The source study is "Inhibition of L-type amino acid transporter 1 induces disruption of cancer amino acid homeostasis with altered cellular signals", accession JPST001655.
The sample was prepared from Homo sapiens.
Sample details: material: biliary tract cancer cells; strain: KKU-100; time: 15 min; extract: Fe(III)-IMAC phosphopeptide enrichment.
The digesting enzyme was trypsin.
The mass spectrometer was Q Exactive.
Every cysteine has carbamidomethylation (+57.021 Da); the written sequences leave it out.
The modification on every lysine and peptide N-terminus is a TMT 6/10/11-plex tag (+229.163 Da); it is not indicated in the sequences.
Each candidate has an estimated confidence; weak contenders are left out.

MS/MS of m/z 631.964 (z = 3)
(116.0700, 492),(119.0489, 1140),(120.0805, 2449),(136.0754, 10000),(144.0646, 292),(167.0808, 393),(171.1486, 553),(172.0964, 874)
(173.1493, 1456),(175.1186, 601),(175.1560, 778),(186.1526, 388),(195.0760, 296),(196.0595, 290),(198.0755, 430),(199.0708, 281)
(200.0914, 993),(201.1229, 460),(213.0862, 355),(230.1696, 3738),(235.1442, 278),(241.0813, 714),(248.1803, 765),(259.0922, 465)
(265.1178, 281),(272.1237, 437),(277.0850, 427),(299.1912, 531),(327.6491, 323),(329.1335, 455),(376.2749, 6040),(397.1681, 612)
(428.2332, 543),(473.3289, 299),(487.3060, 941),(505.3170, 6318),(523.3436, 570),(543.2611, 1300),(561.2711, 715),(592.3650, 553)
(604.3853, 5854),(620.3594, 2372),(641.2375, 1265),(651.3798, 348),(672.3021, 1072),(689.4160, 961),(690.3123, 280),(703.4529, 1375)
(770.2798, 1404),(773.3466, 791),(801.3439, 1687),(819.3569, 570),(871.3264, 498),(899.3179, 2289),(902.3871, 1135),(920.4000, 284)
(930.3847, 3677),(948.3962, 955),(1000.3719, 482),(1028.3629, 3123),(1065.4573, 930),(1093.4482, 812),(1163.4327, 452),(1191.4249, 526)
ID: S(ph)EDEEEYVVEK
Reliability: secure, 99%
Close rivals: none
Modified residues: phosphorylation on S1
Calculated monoisotopic mass: 1892.8698 Da
Cleavages seen: 9 of 10
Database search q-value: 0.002
From protein: Chromobox protein homolog 5 (CBX5, P45973)
Protein's organism: Homo sapiens
Precursor neutral mass: 1892.870 Da
Peptide ends: one end was not made by the enzyme
Residues whose order the peaks leave open: E2-D3
Marked peaks:
(116.0700, 492) "?",(119.0489, 1140) "?",(120.0805, 2449) "?",(136.0754, 10000) "imm. Y",(144.0646, 292) "?",(167.0808, 393) "?",(171.1486, 553) "?",(172.0964, 874) "?"
(173.1493, 1456) "?",(175.1186, 601) "?",(175.1560, 778) "?",(186.1526, 388) "?",(195.0760, 296) "?",(196.0595, 290) "?",(198.0755, 430) "?",(199.0708, 281) "?"
(200.0914, 993) "?",(201.1229, 460) "?",(213.0862, 355) "?",(230.1696, 3738) "whole tag",(235.1442, 278) "?",(241.0813, 714) "internal-EE-H2O",(248.1803, 765) "?",(259.0922, 465) "internal-EE"
(265.1178, 281) "?",(272.1237, 437) "?",(277.0850, 427) "?",(299.1912, 531) "?",(327.6491, 323) "?",(329.1335, 455) "?",(376.2749, 6040) "y1",(397.1681, 612) "b1"
(428.2332, 543) "b2-H3PO4",(473.3289, 299) "?",(487.3060, 941) "y2-H2O",(505.3170, 6318) "y2",(523.3436, 570) "?",(543.2611, 1300) "b3-H3PO4",(561.2711, 715) "?",(592.3650, 553) "?"
(604.3853, 5854) "y3",(620.3594, 2372) "?",(641.2375, 1265) "b3",(651.3798, 348) "?",(672.3021, 1072) "b4-H3PO4",(689.4160, 961) "?",(690.3123, 280) "?",(703.4529, 1375) "y4"
(770.2798, 1404) "b4",(773.3466, 791) "?",(801.3439, 1687) "b5-H3PO4",(819.3569, 570) "?",(871.3264, 498) "a5",(899.3179, 2289) "b5",(902.3871, 1135) "?",(920.4000, 284) "?"
(930.3847, 3677) "b6-H3PO4",(948.3962, 955) "?",(1000.3719, 482) "a6",(1028.3629, 3123) "b6",(1065.4573, 930) "?",(1093.4482, 812) "b7-H3PO4",(1163.4327, 452) "a7",(1191.4249, 526) "b7"